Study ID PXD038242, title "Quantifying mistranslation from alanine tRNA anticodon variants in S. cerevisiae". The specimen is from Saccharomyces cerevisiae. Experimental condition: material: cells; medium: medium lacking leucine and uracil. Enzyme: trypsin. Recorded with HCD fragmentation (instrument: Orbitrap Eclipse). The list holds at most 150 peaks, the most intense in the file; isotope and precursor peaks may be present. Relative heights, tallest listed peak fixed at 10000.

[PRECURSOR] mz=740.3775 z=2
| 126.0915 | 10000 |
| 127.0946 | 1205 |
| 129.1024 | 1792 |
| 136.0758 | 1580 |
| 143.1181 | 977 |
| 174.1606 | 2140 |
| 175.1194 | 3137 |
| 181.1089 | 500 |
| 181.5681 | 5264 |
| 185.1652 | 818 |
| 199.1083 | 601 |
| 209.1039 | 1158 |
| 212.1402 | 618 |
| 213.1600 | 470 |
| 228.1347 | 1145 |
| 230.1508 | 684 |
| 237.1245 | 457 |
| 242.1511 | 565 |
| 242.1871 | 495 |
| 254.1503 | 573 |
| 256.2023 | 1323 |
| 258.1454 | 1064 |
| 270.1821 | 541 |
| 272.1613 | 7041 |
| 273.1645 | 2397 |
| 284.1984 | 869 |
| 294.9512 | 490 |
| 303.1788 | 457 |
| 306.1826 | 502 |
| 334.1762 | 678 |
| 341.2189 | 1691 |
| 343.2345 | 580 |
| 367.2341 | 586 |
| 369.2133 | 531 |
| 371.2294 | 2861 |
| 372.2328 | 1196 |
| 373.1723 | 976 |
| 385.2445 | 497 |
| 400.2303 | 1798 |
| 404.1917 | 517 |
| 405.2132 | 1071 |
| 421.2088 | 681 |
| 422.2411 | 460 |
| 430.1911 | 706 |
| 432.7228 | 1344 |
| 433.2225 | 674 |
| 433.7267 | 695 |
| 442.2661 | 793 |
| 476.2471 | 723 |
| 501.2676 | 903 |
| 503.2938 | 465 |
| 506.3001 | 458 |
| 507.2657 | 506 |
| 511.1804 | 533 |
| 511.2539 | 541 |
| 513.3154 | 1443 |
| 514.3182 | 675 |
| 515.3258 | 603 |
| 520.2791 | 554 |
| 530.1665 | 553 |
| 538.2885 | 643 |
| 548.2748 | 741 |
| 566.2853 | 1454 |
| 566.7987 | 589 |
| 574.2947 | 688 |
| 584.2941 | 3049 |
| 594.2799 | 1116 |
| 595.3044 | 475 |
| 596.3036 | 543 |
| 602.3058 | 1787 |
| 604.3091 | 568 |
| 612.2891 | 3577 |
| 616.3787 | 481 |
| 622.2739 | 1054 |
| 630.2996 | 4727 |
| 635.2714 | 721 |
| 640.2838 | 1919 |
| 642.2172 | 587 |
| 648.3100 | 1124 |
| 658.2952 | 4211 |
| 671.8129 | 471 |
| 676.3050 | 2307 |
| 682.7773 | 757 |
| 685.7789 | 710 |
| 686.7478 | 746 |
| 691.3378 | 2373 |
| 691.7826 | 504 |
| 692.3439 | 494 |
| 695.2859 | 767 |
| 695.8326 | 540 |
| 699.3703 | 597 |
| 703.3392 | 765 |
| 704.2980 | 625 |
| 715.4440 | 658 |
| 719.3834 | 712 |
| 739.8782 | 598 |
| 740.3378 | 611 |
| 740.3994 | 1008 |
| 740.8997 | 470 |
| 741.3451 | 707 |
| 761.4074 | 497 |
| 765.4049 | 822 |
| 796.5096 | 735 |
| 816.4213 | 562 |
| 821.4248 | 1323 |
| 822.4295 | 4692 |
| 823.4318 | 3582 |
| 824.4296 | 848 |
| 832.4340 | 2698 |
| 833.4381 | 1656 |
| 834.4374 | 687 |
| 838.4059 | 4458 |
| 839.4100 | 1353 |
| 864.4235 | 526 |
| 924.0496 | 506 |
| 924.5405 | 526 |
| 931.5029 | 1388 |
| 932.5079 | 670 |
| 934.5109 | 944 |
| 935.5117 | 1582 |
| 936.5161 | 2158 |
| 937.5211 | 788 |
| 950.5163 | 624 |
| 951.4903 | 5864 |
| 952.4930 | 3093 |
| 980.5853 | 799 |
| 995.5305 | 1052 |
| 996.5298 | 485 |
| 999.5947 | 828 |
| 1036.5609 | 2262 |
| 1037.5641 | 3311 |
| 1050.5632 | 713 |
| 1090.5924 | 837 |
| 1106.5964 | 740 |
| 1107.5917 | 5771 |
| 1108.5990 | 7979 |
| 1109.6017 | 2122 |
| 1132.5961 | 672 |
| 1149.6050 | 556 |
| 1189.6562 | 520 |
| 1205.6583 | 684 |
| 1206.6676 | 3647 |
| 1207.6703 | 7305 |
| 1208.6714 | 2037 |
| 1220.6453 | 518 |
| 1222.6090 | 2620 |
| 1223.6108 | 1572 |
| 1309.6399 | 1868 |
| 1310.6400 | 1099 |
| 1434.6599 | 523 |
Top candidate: K[Acetyl]SDGVLFSQATER [99%]
Calculated monoisotopic mass: 1478.7365 Da | Precursor mass error: +2.7 ppm | Explained intensity: 25% | Bonds covered: 11 of 12 | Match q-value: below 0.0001 | Organism: Saccharomyces cerevisiae
Ion assignments: K(ac)-NH3 immonium 126.0915, K(ac)-NH3 immonium iso1 127.0946, a1 143.1181, y1 175.1194, a2 230.1508, b2 258.1454, b3 373.1723, y3 405.2132, b4 430.1911, y4 476.2471, b5-H2O 511.2539, y5 604.3091, y6 691.3378, y6 iso1 692.3439, y7 838.4059, y7 iso1 839.4100, y8 951.4903, y8 iso1 952.4930, y9 1050.5632, y10 1107.5917, y11 1222.6090, y11 iso1 1223.6108, y12 1309.6399, y12 iso1 1310.6400